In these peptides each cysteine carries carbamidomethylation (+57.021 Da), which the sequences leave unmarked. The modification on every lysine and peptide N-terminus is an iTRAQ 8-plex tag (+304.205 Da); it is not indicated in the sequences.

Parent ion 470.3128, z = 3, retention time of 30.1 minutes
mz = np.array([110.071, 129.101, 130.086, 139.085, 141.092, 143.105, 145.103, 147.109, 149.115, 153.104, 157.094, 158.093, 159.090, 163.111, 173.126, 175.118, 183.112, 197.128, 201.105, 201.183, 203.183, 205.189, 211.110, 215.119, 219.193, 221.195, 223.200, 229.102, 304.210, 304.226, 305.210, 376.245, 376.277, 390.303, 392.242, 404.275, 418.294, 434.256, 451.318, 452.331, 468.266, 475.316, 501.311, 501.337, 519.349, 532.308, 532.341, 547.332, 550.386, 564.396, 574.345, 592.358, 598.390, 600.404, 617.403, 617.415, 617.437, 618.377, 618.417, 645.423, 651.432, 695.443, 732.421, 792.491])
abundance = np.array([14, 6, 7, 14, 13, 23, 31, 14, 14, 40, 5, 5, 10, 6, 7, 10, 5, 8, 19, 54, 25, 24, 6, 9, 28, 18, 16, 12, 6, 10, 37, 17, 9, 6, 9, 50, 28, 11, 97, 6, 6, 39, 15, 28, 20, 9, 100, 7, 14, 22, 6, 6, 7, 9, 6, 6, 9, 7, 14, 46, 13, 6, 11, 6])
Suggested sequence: VAGILTVK
Probability correct: 0.98
Could also be: none close
Intensity explained: 35% | Cleavages seen: 7 of 7 | Protein match: Aconitate hydratase, mitochondrial (ACO2, A0ABI8ADN6) | Position in protein: 258-265 | Measured neutral mass: 1407.917 Da
What each peak is: y1 (451.318), y2 (550.386), y3 (651.432), b1 (404.275), b2 (475.316), b3 (532.341), b4 (645.423), whole tag (305.210)

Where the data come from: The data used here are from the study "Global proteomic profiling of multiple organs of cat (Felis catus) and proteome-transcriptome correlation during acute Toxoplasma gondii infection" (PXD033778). The biological source of the sample is Felis catus. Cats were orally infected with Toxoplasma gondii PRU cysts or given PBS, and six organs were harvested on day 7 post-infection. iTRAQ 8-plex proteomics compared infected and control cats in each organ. Recorded for this sample: time: 7 days post-infection. The digest was prepared with trypsin. MS instrument: TripleTOF 5600.